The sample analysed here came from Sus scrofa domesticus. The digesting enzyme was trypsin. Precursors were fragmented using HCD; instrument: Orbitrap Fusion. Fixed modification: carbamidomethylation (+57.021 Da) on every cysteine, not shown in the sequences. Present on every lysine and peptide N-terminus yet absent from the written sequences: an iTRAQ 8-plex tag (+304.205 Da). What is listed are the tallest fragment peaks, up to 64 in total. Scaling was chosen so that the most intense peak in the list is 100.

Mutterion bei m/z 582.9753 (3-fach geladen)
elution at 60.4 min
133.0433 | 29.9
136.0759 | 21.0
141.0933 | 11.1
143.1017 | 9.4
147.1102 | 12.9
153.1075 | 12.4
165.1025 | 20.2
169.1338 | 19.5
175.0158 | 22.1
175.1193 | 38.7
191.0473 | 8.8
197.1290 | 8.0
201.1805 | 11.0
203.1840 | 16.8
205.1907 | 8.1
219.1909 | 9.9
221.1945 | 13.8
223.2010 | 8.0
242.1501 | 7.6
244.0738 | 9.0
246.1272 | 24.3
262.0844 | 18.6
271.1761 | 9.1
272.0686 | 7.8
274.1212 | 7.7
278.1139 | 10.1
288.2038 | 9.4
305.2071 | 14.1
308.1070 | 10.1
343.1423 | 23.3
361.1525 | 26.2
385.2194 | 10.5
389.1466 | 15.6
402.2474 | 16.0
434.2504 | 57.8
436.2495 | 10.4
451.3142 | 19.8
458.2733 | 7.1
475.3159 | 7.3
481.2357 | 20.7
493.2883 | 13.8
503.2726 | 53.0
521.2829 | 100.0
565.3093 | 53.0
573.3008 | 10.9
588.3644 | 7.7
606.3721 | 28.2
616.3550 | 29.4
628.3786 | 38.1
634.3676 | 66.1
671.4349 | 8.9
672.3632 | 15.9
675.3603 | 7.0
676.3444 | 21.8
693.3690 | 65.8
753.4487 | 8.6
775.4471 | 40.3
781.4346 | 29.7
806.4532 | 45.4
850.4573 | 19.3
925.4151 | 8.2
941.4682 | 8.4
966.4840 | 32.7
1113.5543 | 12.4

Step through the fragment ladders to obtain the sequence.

The precursor ion at m/z 582.9753 carries charge 3+, so its neutral mass is 1745.904 Da.

Here is the y series, read from the C-terminus and starting from water plus a proton (19.018):
y1 175.1193: +156.1015 = R
y2 288.2038: +113.0845 = L/I
y3 402.2474: +114.0436 = N
y4 565.3093: +163.0619 = Y
y5 693.3690: +128.0597 = Q
y6 806.4532: +113.0842 = L/I
y7 966.4840: +160.0308 = C(+57.02)
y8 1113.5543: +147.0703 = F
From the final y ion to the whole peptide (MH+): 633.36 = an unassigned stretch

b ions read from the N-terminal end; the starting point is a proton (1.007):
b2 521.2829: +520.2756 = a gap, perhaps D + T, or E + S, after taking off the terminal +304.21
b3 634.3676: +113.0847 = L/I
b4 781.4346: +147.0670 = F
b5 941.4682: +160.0336 = C(+57.02)

Reading, N- to C-terminus: [520.2756 Da]LFCLQYNLR (unresolved stretches are given as masses). Any L could be I.

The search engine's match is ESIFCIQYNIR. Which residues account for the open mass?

- (itraq8)-ES: calculated 520.280, observed 520.2756
The peptide's calculated mass is 1745.908 Da.

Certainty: almost certain, 99%
Peaks accounted for: y1+ 175.12, y2+ 288.20, y3+ 402.25, y4+ 565.31, y5+ 693.37, y6+ 806.45, y7+ 966.48, y8+ 1113.55, b2+ 521.28, b3+ 634.37, b4+ 781.43, b5+ 941.47, y2-NH3+ 271.18, y3-NH3+ 385.22, y5-NH3+ 676.34, b2-H2O+ 503.27, b3-H2O+ 616.36, a2+ 493.29, a3+ 606.37, a4+ 753.45, int(IQ) 242.15, int(CI-CO) 246.13, int(CI) 274.12, int(YN) 278.11, int(FC) 308.11, C(cam) immonium 133.04, Y immonium 136.08